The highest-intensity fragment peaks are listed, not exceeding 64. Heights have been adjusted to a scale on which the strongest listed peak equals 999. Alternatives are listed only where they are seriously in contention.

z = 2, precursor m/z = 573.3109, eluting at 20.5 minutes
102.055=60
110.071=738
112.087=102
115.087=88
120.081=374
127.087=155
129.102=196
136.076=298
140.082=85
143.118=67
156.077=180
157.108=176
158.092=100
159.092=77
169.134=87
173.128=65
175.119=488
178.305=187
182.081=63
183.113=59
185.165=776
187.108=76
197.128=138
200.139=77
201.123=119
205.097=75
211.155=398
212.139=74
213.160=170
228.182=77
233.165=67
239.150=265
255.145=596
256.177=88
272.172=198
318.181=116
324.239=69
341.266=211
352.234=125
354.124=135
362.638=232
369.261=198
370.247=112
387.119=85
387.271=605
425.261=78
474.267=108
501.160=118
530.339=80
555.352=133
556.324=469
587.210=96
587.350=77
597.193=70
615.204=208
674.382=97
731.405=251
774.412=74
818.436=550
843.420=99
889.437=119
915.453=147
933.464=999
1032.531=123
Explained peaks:
mz,ion
112.087,imm R-NH3
157.108,y1-H2O
158.092,y1-NH3
175.119,y1
185.165,a2
213.160,b2
255.145,y2-NH3
272.172,y2
474.267,y4
587.350,y5
674.382,y6
731.405,y7
818.436,y8
915.453,y9-H2O
933.464,y9
1032.531,y10
Best hit: LVDSGSLTTPR (0.99)
PTMs: none
Theoretical neutral mass: 1144.6088 Da
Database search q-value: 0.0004
Organism: Scylla paramamosain
Observed mass: 1144.607 Da
Order not fixed by the main ion series: none

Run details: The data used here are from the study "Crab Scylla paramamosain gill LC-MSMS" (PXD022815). The sample was prepared from Scylla paramamosain. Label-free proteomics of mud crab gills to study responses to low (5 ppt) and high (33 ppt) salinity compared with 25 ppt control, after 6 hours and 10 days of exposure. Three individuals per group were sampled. enzyme=trypsin. These are HCD spectra acquired on Orbitrap Fusion Lumos.